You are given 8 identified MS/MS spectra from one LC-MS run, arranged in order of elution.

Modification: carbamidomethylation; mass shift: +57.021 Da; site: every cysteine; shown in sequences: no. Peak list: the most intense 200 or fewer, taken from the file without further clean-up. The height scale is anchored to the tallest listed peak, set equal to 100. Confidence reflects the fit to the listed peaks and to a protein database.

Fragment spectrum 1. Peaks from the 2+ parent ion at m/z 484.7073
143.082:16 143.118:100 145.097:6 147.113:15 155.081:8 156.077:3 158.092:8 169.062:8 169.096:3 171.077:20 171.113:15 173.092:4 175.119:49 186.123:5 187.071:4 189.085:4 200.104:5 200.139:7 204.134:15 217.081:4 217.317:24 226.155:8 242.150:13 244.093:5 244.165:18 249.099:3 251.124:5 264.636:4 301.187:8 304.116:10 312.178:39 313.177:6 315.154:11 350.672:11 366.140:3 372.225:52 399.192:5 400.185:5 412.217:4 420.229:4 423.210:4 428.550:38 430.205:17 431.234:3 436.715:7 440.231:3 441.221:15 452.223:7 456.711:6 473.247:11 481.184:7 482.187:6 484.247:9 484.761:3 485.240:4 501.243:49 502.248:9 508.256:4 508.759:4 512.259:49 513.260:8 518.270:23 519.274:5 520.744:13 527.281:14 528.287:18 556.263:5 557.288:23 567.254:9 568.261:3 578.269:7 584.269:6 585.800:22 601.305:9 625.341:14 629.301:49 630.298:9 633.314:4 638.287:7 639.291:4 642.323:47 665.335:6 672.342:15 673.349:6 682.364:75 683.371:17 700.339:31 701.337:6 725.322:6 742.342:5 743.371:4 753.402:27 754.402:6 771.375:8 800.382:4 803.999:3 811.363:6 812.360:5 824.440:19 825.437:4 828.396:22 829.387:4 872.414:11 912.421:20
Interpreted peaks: y1 +R (175.119) | y3 +YN (452.223) | y4 +D (567.254) | y5 +A (638.287) | y6 +S (725.322) | b2 +(+42.01)-SG (187.071) | b3 +G (244.093) | y1-NH3 (158.092) | b2-H2O (169.062) | y4 M+1 (568.261) | y5 M+1 (639.291)
Candidate sequences:
  (+42.01)-SGGSADYNR, highly likely
Bond coverage: 6 of 8; Residues whose order the peaks leave open: S1-G2, Y7-N8
Probable second peptide in the scan: RSEGAQAAGLAEHR [z=3] - y2 (312.178) | b4 (430.205) | y3 (441.221) | b5 (501.243) | y4 (512.259) | y5 (625.341) | b6 (629.301) | y6 (682.364) | b7 (700.339) | y7 (753.402) | b8 (771.375) | y8 (824.440) | b9 (828.396)

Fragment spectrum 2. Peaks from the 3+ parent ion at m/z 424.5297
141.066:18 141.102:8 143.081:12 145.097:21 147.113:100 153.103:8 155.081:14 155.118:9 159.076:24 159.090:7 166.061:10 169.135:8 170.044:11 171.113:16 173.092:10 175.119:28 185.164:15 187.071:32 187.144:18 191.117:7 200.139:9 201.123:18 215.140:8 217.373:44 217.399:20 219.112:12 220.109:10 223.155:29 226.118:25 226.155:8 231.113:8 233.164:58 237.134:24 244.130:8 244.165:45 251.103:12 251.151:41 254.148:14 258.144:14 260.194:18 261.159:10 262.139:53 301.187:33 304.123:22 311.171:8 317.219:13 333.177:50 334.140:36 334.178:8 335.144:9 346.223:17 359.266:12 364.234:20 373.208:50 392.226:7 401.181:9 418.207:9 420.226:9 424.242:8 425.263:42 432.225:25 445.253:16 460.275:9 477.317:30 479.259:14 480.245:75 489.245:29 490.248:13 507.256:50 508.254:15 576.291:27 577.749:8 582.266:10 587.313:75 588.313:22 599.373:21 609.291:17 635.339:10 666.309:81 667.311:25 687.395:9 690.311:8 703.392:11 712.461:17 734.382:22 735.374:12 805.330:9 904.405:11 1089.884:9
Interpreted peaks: y1 +K (147.113) | y2 +P (244.165) | y3 +G (301.187) | y4 +M (432.225) | y6 +EE (690.311) | y7 +D (805.330) | y8 +V (904.405) | b2 +MV (231.113) | b5 +HVD (582.266) | y2-H2O (226.155)
Candidate sequences:
  MVHVDEEMGPK, highly likely
Bond coverage: 8 of 10; Source protein: Activity-dependent neuroprotector homeobox protein (ADNP, A0AAA9T1U8); Residues whose order the peaks leave open: M1-V2

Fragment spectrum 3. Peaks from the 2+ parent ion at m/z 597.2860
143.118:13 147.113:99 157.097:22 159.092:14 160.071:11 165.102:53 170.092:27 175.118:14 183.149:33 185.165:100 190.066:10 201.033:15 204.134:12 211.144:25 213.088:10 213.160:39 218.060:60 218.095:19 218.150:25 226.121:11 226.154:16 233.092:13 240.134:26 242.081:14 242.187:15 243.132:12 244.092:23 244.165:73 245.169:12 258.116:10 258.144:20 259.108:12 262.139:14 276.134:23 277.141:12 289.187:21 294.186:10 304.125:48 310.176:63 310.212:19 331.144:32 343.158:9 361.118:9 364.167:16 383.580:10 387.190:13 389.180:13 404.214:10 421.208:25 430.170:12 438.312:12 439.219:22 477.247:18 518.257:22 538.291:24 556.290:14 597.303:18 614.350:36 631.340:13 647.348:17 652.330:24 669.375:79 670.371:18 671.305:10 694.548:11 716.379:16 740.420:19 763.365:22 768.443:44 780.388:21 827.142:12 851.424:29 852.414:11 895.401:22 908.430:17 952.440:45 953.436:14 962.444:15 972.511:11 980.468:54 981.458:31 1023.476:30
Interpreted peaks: y1 +K (147.113) | y2 +G (204.134) | y3 +C (364.167) | y4 +L (477.247) | y6 +GI (647.348) | y8 +TC (908.430) | b2 +GV (157.097) | b4 +ET (387.190) | a3 (258.144)
Candidate sequences:
  GVETCGILCGK, highly likely
Bond coverage: 8 of 10; Source protein: STAM-binding protein (STAMBP, F6PXF3); Residues whose order the peaks leave open: G1-V2, G6-I7

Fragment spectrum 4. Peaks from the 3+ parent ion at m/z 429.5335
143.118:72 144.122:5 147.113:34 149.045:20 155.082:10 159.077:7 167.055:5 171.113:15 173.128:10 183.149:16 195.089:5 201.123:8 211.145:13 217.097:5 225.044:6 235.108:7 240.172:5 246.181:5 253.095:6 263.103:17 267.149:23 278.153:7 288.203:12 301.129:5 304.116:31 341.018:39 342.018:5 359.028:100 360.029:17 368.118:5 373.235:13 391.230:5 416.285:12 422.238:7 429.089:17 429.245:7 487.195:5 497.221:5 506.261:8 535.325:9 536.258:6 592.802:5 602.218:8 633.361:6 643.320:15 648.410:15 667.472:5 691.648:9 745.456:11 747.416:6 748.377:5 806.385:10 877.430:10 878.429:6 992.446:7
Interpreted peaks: y1 +K (147.113) | y2 +M (278.153) | y3 +L (391.230) | y4 +D (506.261) | y5 +H (643.320) | y6 +Y (806.385) | y7 +A (877.430) | y8 +D (992.446) | a2 (267.149) | y7 M+1 (878.429)
Candidate sequences:
  FFDAYHDLMK, almost certain
Bond coverage: 8 of 9; Source protein: 17-beta-hydroxysteroid dehydrogenase type 6 (HSD17B6, Q3T001); Residues whose order the peaks leave open: none

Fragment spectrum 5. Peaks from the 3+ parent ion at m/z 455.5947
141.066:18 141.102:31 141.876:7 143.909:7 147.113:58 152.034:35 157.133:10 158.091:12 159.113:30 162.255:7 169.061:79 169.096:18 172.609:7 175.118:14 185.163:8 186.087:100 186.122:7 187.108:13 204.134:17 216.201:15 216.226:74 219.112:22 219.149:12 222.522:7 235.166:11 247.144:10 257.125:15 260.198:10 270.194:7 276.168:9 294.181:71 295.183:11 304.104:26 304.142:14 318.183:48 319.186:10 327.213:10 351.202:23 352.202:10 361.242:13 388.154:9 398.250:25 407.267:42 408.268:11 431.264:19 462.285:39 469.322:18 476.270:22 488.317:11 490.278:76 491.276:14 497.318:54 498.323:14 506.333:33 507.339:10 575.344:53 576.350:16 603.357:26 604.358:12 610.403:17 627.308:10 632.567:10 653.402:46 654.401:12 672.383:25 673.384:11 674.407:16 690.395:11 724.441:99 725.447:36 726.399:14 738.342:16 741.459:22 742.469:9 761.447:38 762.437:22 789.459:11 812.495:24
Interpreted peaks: y1 +K (147.113) | y2 +G (204.134) | y3 +F (351.202) | y5 +EF (627.308) | b2 +IR (270.194) | b3 +Q (398.250) | b4 +V (497.318) | b5 +I (610.403) | y2-H2O (186.122) | y2-NH3 (187.108) | y6-NH3 (738.342) | a4 (469.322) | y3 M+1 (352.202) | b4 M+1 (498.323)
Candidate sequences:
  IRQVIQEFFGK, highly likely
Bond coverage: 8 of 10; Source protein: Heat shock 70 kDa protein 13 (HSPA13, Q2TBX4); Residues whose order the peaks leave open: I1-R2, E7-F8

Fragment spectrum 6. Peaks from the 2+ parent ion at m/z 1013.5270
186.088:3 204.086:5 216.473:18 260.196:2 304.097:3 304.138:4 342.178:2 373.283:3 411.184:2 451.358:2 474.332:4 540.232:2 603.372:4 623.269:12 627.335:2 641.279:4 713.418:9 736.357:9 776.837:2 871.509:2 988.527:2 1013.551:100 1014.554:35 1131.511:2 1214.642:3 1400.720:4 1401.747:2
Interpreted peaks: y7 (713.418) | y12 (1214.642) | y14 +SV (1400.720) | b2 +GQ (186.088) | b4 +VG (342.178)
Candidate sequences:
  GQVGGQVSVEVDSAPGIDLAK, highly likely
Bond coverage: 5 of 20; Source protein: Keratin, type I cytoskeletal 19 (KRT19, P08728); Residues whose order the peaks leave open: G1-Q2, V3-G4, G5-V7, S8-V9, E10-A14, P15-K21

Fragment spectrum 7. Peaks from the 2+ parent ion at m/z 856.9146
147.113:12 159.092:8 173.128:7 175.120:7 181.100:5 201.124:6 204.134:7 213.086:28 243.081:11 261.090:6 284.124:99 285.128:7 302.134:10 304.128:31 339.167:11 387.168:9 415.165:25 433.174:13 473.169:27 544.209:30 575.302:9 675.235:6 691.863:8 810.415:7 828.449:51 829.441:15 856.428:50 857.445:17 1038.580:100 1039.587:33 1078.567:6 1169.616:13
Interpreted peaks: y1 +K (147.113) | y5 (575.302) | y8 +PGV (828.449) | y10 +PL (1038.580) | y11 +M (1169.616) | b2 +(+42.01)-SM (261.090) | b4 +PD (473.169) | b5 +A (544.209) | b2-H2O (243.081) | internal PD (213.086) | internal PDA (284.124) | internal MPDA (415.165) | internal PDA M+1 (285.128) | y10 M+1 (1039.587)
Candidate sequences:
  (+42.01)-SMPDAMPLPGVGEELK, highly likely
Bond coverage: 7 of 15; Source protein: Adenosylhomocysteinase (AHCYL1, A5PKK6); Residues whose order the peaks leave open: S1-M2, P3-D4, P7-L8, P9-V11, G12-L15

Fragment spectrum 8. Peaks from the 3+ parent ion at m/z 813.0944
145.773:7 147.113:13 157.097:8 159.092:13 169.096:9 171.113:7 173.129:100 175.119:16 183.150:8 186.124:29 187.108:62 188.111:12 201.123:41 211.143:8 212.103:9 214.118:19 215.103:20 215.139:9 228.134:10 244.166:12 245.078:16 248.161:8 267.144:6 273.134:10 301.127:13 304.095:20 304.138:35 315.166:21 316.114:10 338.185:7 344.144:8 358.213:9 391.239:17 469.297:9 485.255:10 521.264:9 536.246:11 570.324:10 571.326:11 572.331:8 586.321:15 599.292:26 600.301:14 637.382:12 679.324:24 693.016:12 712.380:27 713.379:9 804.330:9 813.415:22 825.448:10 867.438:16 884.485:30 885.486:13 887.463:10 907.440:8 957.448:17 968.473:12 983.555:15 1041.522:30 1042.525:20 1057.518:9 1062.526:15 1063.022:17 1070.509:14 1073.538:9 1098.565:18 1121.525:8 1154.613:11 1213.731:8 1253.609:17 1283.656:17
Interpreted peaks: y1 +K (147.113) | y2 +P (244.166) | y3 +N (358.213) | y5 +LD (586.321) | y8 +GQL (884.485) | y9 +V (983.555) | y10 +D (1098.565) | y12 +GQ (1283.656) | b4 (469.297) | b6 +DQ (712.380) | b7 +L (825.448) | b9 +SE (1041.522) | b9 2+ (521.264) | b10 +I (1154.613) | b6 M+1 (713.379) | y8 M+1 (885.486) | b9 M+1 (1042.525)
Candidate sequences:
  RQALDQLSEIGQDVGQLLDNPK, almost certain
Bond coverage: 12 of 21; Source protein: Utrophin (UTRN, A0AAA9TJR2); Residues whose order the peaks leave open: R1-L4, D5-Q6, S8-E9, G11-Q12, G15-L17, L18-D19

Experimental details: This one is from Bos taurus. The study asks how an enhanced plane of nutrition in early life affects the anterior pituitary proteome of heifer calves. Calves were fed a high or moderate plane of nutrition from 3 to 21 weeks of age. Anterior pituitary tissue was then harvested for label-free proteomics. Experimental condition: material: anterior pituitary; time: 21 weeks of age. Digest: trypsin. Instrument = Q Exactive HF; fragmentation = HCD.